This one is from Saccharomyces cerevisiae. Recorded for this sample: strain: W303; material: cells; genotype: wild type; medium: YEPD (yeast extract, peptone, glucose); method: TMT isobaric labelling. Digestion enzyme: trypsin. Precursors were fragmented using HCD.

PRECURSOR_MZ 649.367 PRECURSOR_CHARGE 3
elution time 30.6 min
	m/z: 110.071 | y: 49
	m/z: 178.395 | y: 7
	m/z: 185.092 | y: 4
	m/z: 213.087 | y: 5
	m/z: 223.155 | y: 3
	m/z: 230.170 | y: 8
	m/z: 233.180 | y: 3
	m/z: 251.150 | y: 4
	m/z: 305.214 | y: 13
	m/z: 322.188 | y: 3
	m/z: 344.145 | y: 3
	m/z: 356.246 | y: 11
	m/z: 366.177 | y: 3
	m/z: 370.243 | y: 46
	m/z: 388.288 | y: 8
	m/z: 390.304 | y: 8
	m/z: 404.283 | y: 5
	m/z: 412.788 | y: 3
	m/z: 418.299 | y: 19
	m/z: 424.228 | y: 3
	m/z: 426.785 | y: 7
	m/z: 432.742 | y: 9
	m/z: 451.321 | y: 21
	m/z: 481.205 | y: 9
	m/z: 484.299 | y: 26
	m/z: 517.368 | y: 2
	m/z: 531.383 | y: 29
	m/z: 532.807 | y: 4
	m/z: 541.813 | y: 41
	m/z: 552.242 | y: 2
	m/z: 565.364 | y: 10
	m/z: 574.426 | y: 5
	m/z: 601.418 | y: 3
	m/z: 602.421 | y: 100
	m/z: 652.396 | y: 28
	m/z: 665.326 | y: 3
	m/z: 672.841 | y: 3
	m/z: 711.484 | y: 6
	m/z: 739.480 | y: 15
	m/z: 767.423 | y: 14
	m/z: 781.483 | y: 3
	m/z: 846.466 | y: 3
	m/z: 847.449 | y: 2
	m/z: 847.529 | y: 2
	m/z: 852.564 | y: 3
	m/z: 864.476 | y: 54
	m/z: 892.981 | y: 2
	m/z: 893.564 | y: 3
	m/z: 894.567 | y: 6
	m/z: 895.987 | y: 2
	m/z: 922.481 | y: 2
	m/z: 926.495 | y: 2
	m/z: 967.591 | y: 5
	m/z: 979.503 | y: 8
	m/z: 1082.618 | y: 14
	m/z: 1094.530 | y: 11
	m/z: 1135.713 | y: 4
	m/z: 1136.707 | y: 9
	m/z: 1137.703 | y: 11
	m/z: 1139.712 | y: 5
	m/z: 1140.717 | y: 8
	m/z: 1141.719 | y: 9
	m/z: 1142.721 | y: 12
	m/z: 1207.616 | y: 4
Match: [+304.2071]-ILAHLDDPDSNK[+304.2071] - firm
Chemical formula: C73[13C]14H142N18[15N]4O27
Cleavages seen: 11 of 11
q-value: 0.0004
Taxon: Saccharomyces cerevisiae
Precursor neutral mass: 1945.079 Da
Annotation: 451.321 -> y1, 565.364 -> y2, 652.396 -> y3, 767.423 -> y4, 864.476 -> y5, 432.742 -> y5^2, 979.503 -> y6, 1094.530 -> y7, 1207.616 -> y8, 672.841 -> y9^2, 418.299 -> b1, 531.383 -> b2, 602.421 -> b3, 739.480 -> b4, 370.243 -> b4^2, 852.564 -> b5, 426.785 -> b5^2, 967.591 -> b6, 484.299 -> b6^2, 1082.618 -> b7, 541.813 -> b7^2, 846.466 -> y5-18, 847.449 -> y5-17, 424.228 -> y5-17^2, 532.807 -> b7-18^2, 390.304 -> a1, 574.426 -> a3, 711.484 -> a4, 185.092 -> int. DP-28, 213.087 -> int. DP, 223.155 -> int. HL-28, 251.150 -> int. HL, 322.188 -> int. LAH, 344.145 -> int. LDD, 366.177 -> int. HLD, 481.205 -> int. HLDD, 110.071 -> H immonium, 305.214 -> whole tag